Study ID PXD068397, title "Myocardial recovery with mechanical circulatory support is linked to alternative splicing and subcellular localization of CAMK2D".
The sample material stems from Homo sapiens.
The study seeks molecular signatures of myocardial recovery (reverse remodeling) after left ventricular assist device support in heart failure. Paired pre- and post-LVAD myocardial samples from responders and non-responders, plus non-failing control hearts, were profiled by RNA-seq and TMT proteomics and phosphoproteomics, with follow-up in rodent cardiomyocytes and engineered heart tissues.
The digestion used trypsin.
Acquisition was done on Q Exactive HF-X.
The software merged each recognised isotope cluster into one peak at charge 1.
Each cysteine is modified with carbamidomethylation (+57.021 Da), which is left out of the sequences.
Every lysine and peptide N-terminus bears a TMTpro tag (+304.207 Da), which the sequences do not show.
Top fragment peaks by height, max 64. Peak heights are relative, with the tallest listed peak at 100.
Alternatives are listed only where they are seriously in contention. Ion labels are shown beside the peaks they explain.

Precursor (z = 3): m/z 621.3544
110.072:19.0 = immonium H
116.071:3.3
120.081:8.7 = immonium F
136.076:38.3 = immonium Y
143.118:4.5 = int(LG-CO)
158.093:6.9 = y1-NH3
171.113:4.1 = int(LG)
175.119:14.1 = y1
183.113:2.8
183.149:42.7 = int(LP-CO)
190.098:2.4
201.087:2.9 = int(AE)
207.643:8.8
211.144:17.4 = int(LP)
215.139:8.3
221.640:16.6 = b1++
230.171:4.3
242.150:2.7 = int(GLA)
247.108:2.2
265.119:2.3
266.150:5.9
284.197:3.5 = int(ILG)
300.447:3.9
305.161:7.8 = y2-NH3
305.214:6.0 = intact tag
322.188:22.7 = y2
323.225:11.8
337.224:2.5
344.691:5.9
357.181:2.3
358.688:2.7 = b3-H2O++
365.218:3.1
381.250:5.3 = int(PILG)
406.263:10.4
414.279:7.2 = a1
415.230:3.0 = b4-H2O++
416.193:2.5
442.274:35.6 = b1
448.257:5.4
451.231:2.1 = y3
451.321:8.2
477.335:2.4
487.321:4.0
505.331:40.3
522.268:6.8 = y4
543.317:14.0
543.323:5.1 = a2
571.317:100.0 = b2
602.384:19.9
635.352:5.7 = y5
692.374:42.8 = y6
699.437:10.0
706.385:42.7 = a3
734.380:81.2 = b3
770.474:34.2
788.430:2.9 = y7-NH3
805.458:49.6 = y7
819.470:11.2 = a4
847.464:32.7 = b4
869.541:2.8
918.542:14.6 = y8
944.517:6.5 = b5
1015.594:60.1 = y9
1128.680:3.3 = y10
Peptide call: HEYLPILGLAEFR (prob. 0.99)
Molecular formula: C82[13C]7H137N19[15N]2O22
Theoretical neutral mass: 1861.0423 Da
Explained intensity: 77%
Backbone bonds with an ion: 12 of 12
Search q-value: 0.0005
Protein's organism: Homo sapiens
Residues the ladder does not order: none